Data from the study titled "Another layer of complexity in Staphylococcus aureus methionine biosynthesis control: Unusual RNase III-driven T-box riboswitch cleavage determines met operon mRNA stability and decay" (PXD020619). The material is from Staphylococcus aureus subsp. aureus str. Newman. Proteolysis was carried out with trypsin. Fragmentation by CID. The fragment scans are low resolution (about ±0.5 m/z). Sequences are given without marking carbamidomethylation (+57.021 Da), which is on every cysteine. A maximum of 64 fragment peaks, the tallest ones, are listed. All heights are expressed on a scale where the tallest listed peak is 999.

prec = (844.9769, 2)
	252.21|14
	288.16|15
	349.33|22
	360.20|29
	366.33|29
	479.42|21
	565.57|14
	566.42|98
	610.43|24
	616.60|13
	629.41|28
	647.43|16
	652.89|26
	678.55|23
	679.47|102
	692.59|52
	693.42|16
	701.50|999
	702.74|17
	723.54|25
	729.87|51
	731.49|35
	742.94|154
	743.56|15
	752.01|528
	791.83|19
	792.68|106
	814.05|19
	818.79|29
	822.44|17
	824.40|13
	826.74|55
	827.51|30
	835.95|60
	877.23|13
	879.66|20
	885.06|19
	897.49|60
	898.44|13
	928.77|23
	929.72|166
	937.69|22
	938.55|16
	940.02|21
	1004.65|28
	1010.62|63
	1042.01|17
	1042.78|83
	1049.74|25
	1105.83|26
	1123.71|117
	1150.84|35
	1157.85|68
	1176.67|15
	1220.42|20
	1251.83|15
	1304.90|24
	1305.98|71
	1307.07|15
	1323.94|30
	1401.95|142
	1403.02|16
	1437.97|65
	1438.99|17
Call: SVTPFDLHLISINPK[+8.0142]
P(correct): 99%
PTMs: a heavy SILAC label on K15; Elemental formula: C72[13C]6H125N17[15N]2O22; Matched intensity: 79%; Cleavages seen: 12 of 14; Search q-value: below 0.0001; Observed mass: 1687.939 Da; Residues whose order the peaks leave open: S1-V2, P14-K15
Ion assignments:
| m/z | ion |
|---|---|
| 701.50 | y12²⁺ |
| 752.01 | y13²⁺ |
| 929.72 | y8 |
| 742.94 | y13-H2O²⁺ |
| 1401.95 | y12 |
| 1123.71 | b10 |
| 792.68 | y7 |
| 679.47 | y6 |
| 566.42 | y5 |
| 1042.78 | y9 |
| 1305.98 | b12-H2O |
| 1157.85 | y10 |
| 1437.97 | b13 |
| 1010.62 | b9 |
| 897.49 | b8 |
| 692.59 | y12-H2O²⁺ |
| 1323.94 | b12 |
| 366.33 | y3 |
| 629.41 | b6-H2O |
| 1105.83 | b10-H2O |
| 1304.90 | y11 |
| 349.33 | y3-NH3 |
| 479.42 | y4 |
| 879.66 | b8-H2O |
| 1438.99 | b13 iso1 |
| 1403.02 | y12 iso1 |
| 647.43 | b6 |
| 1307.07 | b12-H2O iso1 |
| 898.44 | b8 iso1 |